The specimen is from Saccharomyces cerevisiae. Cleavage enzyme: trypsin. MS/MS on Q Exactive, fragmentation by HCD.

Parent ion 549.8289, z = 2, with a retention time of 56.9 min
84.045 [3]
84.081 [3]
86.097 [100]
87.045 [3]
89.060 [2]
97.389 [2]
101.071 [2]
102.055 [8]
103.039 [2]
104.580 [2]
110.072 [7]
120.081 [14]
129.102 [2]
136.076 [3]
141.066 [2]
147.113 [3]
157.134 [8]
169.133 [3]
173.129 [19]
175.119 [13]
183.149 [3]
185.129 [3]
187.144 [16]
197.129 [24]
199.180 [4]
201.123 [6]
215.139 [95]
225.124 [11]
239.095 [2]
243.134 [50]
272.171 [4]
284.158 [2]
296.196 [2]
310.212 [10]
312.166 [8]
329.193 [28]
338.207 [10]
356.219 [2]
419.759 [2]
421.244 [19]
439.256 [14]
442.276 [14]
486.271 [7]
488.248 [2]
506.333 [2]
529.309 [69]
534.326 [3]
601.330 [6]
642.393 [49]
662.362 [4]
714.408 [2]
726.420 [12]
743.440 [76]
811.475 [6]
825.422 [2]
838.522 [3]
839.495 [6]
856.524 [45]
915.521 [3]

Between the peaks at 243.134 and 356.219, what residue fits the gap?
A residue mass of 113.084, that of leucine or isoleucine (L/I), matches the observed gap of 113.085.

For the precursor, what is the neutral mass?
The value is 1097.643 Da, the product of (m/z − 1.00728) and 2.

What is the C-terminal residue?
R, that is, arginine.

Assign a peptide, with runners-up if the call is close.
- ELLTLSIGPR (very high, 99%)

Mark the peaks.
y1+ 175.119 | y2+ 272.171 | y3+ 329.193 | y4+ 442.276 | y5+ 529.309 | y6+ 642.393 | y7+ 743.440 | y8+ 856.524 | b2+ 243.134 | b3+ 356.219 | y3-NH3+ 312.166 | y7-NH3+ 726.420 | y8-NH3+ 839.495 | y8-H2O++ 419.759 | b2-H2O+ 225.124 | b3-H2O+ 338.207 | b4-H2O+ 439.256 | a1+ 102.055 | a2+ 215.139 | int(LS-CO) 173.129 | int(LS) 201.123 | imm. E-H2O 84.045 | imm. L/I 86.097